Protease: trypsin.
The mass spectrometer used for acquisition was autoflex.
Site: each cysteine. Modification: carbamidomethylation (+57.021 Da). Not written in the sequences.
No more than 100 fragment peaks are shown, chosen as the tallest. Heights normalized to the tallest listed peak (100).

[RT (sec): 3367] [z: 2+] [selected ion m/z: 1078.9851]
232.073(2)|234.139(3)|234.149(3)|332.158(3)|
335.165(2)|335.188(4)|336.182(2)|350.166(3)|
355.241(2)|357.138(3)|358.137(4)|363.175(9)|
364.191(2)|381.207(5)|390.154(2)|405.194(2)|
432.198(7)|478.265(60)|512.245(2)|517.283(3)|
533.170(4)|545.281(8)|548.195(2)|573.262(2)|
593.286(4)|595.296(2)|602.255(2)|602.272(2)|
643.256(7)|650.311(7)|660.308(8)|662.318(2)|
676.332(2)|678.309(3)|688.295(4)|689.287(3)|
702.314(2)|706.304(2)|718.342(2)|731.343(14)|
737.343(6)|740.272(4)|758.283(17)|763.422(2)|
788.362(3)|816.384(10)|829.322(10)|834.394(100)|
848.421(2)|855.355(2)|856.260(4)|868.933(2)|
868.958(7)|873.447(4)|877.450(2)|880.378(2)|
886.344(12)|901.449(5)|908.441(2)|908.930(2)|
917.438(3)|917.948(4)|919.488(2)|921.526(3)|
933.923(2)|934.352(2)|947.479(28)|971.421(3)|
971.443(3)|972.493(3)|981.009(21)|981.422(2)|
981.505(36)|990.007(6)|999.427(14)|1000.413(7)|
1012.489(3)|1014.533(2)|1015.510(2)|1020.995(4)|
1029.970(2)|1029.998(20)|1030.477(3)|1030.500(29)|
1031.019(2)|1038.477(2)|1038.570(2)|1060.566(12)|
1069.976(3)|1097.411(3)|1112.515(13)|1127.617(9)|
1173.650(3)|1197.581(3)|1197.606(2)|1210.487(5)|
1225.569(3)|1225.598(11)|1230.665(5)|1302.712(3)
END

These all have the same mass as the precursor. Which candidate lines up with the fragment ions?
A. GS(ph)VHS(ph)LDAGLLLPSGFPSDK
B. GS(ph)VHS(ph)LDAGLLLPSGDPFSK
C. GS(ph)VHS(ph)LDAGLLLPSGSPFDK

B, i.e. GS(ph)VHS(ph)LDAGLLLPSGDPFSK. b and y ion matches: 12 for A, 14 for B and 12 for C.

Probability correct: 0.99
Fragment matches: 834.394 (y8); 478.265 (y4); 1030.500 (parent-98^2+ M+1); 947.479 (y9); 1029.998 (parent-98^2+); 758.283 (b7-98); 999.427 (b10-98); 1112.515 (b11-98); 886.344 (b9-98); 1060.566 (y10); 1225.598 (b12-98); 816.384 (y8-18); 829.322 (b8-98); 363.175 (b4-98); 650.311 (y6); 643.256 (b6-98); 737.343 (y7); 1230.665 (y12); 381.207 (y3); 1210.487 (b11); 856.260 (b7); 593.286 (y5); 533.170 (int. HS(ph)LD); 1097.411 (b10); 917.438 (y17^2+); 332.158 (int. PFS); 1173.650 (y11); 1069.976 (parent-18^2+); 357.138 (int. PSGD); 908.930 (y17-17^2+); 364.191 (y3-17); 908.441 (y17-18^2+)